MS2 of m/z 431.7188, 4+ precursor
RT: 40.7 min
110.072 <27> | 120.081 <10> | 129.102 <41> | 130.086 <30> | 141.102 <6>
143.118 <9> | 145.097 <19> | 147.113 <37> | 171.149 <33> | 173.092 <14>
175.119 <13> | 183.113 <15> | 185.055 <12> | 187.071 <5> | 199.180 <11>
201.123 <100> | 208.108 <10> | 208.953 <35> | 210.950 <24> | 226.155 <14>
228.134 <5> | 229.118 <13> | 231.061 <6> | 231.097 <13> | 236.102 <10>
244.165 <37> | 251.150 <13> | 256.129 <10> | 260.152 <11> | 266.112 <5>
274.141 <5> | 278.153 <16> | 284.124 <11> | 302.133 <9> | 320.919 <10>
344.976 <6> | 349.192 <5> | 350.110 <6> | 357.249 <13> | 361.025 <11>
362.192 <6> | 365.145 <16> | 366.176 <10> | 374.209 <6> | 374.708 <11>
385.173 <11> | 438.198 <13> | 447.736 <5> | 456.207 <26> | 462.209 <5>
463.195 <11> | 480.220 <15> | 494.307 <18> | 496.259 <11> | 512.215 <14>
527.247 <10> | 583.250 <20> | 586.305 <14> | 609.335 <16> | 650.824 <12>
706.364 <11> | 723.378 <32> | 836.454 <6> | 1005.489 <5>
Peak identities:
110.072 immonium H
129.102 y1-H2O
130.086 y1-NH3
145.097 a2
147.113 y1
173.092 b2
226.155 y2-H2O
244.165 y2
256.129 b3-H2O
274.141 b3
284.124 int ATE-H2O
302.133 int ATE
357.249 y3
362.192 y6^2+
366.176 int N[Deamidated]HL
385.173 b4-H2O
456.207 b5-H2O
480.220 int INN[Deamidated]H
494.307 y4
527.247 b6-H2O
609.335 y5
723.378 y6
836.454 y7
Plausible peptides:
* TATEAADDIINN[Deamidated]HLPK	0.95
Modified residues: deamidation on N12 | Theoretical neutral mass: 1722.8424 Da | Backbone bonds with an ion: 9 of 15 | Taxon: Homo sapiens

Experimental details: The biological source of the sample is Homo sapiens. For digestion, trypsin was used. Peptide fragmentation: HCD.